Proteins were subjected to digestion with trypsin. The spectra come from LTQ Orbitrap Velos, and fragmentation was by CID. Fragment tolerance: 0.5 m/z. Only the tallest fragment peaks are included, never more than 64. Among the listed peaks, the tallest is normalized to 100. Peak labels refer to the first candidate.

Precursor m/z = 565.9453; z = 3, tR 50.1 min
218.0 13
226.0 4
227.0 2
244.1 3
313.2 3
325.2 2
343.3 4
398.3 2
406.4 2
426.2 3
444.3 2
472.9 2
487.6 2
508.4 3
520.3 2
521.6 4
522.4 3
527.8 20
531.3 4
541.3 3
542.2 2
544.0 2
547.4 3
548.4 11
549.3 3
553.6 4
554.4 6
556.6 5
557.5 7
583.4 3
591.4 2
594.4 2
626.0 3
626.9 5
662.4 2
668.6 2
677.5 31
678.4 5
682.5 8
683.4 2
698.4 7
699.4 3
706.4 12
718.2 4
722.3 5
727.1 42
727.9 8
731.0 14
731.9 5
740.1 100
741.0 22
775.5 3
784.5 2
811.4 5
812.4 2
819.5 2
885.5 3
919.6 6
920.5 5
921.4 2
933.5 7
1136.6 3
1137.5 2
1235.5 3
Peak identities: 218.0 is y2 +AK; 583.4 is y5 +HLD; 698.4 is y6 +D; 811.4 is y7 +L; 626.9 is y10++ +DYY; 677.5 is y11++ +T; 727.1 is y12++ +V; 527.8 is y13+++ +K; 244.1 is b2 +DK; 343.3 is b3 +V; 444.3 is b4 +T; 722.3 is b6 +DY; 885.5 is b7 +Y; 557.5 is b9++ +LD; 626.0 is b10++ +H; 682.5 is b11++ +L; 740.1 is b12++ +D; 775.5 is b13++ +A; 226.0 is b2-H2O; 325.2 is b3-H2O; 426.2 is b4-H2O; 541.3 is b5-H2O; 548.4 is b9-H2O++; 731.0 is b12-H2O++; 699.4 is y6 M+1; 812.4 is y7 M+1
Best match: DKVTDYYLDHLDAK
Match confidence: 99%
Theoretical neutral mass: 1694.8152 Da
Precursor mass error: -0.6 ppm
Intensity explained: 67%
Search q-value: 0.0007
Precursor neutral mass: 1694.814 Da